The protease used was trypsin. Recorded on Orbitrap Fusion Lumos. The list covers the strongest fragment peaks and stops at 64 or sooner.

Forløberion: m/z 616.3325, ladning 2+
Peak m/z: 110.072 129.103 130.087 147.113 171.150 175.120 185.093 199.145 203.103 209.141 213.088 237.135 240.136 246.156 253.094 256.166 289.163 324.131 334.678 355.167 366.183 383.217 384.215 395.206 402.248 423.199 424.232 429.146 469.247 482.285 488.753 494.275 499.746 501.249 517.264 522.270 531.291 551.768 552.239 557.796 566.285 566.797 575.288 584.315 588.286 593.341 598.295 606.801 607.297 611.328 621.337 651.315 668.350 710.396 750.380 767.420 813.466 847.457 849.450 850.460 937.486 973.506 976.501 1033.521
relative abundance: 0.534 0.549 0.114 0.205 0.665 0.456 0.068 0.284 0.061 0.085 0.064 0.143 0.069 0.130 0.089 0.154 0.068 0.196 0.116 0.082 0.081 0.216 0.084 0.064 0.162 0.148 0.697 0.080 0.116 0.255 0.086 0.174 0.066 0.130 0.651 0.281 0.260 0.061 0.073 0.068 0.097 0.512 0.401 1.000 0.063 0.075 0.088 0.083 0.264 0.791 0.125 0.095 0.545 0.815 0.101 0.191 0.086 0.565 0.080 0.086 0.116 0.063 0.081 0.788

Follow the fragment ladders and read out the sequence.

The precursor at m/z 616.3325, charge 2+, has a neutral mass of 1230.650 Da.

y ladder (C-terminus first), start = water + proton (19.018):
y1 175.120: +156.102 = R
y2 246.156: +71.036 = A
y3 383.217: +137.061 = H
y4 482.285: +99.068 = V
y5 611.328: +129.043 = E
y6 710.396: +99.068 = V
y7 847.457: +137.061 = H
y8 976.501: +129.044 = E
y9 1033.521: +57.020 = G
Beyond the last y ion, up to the whole peptide (MH+): 198.14 = maybe V + V

Reading from the N-terminal end, the b series starts at a proton (1.007):
b2 199.145: +198.138 = maybe V + V
b3 256.166: +57.021 = G
b5 522.270: +266.104 = tentatively E + H, order unknown
b6 621.337: +99.067 = V
b7 750.380: +129.043 = E
b8 849.450: +99.070 = V
The last b ion falls 364.20 short of MH+ minus water, which corresponds to residues left unassigned

The steps fix [198.138 Da]GEHVEVHAR, where a mass stands for residues that they leave open.

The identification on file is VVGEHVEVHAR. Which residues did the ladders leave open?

VV accounts for the 198.138 gap (calc. 198.137).
Total: 1230.647 Da calculated, 1230.650 Da from the precursor.

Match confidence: high, 99%
Annotated peaks:
imm. H	110.072
a2	171.150
y1	175.120
b2	199.145
internal HV-CO	209.141
internal HV	237.135
y2	246.156
b3	256.166
internal GEH	324.131
y3	383.217
internal VGEH	423.199
y7^2	424.232
y4	482.285
y8^2	488.753
a5	494.275
y9^2	517.264
b5	522.270
y10-H2O^2	557.796
y10^2	566.797
a6	593.341
y5	611.328
b6	621.337
y6	710.396
b7	750.380
y7	847.457
b8	849.450
b8 13C	850.460
y8	976.501
y9	1033.521